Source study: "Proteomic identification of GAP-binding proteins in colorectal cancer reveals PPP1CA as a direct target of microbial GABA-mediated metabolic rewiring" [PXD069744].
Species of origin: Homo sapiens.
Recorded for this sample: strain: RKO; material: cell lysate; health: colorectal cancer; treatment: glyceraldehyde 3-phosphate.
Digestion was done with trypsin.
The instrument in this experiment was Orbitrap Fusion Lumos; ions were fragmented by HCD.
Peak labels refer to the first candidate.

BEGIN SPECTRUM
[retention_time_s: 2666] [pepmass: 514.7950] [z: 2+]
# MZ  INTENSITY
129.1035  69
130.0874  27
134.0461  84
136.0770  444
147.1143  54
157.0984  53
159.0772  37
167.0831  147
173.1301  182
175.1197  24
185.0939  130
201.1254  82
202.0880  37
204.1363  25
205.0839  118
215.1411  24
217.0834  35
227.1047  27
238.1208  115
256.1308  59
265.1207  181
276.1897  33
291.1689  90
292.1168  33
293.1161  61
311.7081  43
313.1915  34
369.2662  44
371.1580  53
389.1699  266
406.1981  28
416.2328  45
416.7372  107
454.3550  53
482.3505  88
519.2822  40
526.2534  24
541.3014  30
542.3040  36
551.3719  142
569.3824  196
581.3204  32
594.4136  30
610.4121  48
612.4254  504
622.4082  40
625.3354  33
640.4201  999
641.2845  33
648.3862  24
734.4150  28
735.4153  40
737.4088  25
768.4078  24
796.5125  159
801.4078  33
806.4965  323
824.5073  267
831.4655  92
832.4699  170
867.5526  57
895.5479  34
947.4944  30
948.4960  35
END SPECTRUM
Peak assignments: 134.0461 = y_1 | 157.0984 = internal PS-CO | 159.0772 = internal SA | 167.0831 = internal PS-H2O | 173.1301 = internal IS-CO | 185.0939 = internal PS | 201.1254 = internal IS | 205.0839 = y_2 | 238.1208 = internal SAP-H2O | 256.1308 = internal SAP | 276.1897 = b_5-H2O++ | 292.1168 = y_3 | 311.7081 = b_6-H2O++ | 369.2662 = b_3 | 371.1580 = y_4-H2O | 389.1699 = y_4 | 454.3550 = a_4 | 482.3505 = b_4 | 551.3719 = b_5-H2O | 569.3824 = b_5 | 612.4254 = a_6 | 622.4082 = b_6-H2O | 640.4201 = b_6 | 796.5125 = a_8 | 806.4965 = b_8-H2O | 824.5073 = b_8 | 867.5526 = a_9 | 895.5479 = b_9
ID: RVIISAPSAD
Est. probability: 99%
Alternative assignments: -
Mods: none; Chemical formula: C44H77N13O15; Precursor mass error: +9.0 ppm; Cleavages seen: 7 of 9; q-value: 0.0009; Source protein: Glyceraldehyde-3-phosphate dehydrogenase (GAPDH, P04406); Residues: 118-127; Specificity: one end was not made by the enzyme; Order not shown by the fragments: R1-I3